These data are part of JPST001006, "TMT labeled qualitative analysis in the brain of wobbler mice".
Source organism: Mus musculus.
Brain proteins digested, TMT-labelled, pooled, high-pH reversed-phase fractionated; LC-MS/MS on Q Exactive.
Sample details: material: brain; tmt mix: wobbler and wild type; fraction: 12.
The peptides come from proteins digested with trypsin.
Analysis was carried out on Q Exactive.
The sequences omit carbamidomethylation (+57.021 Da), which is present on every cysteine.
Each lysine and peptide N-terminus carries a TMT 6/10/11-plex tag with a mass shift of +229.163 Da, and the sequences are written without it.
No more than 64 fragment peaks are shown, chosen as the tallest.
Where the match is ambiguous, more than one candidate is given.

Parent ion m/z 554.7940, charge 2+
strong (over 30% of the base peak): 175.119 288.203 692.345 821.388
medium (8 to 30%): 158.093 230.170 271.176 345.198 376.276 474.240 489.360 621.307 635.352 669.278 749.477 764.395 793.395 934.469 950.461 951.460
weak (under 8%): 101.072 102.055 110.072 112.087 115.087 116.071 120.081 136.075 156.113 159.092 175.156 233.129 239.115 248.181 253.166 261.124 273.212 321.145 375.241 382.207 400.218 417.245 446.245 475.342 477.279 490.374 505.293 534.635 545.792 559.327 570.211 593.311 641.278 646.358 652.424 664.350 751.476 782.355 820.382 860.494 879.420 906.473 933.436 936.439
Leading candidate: DEFAELR (confident, 99%)
Modified residues: only the fixed ones | Chemical formula: C46[13C]4H78N11[15N]O16 | Monoisotopic mass: 1107.5763 Da | Precursor mass error: -2.6 ppm | Bond coverage: 6 of 6 | Protein match: Dual specificity calcium/calmodulin-dependent 3',5'-cyclic nucleotide phosphodiesterase 1B (Pde1b, Q01065) | Position in protein: 317-323 | Order not fixed by the main ion series: none
Interpreted peaks:
  102.055 immonium E
  112.087 immonium R-NH3
  120.081 immonium F
  158.093 y(1)-NH3
  175.119 y(1)
  230.170 cleaved tag
  271.176 y(2)-NH3
  288.203 y(2)
  345.198 b(1)
  400.218 y(3)-NH3
  417.245 y(3)
  446.245 a(2)
  474.240 b(2)
  545.792 p-H2O²⁺
  593.311 a(3)
  621.307 b(3)
  635.352 y(5)
  664.350 a(4)
  692.345 b(4)
  764.395 y(6)
  793.395 a(5)
  821.388 b(5)
  906.473 a(6)
  934.469 b(6)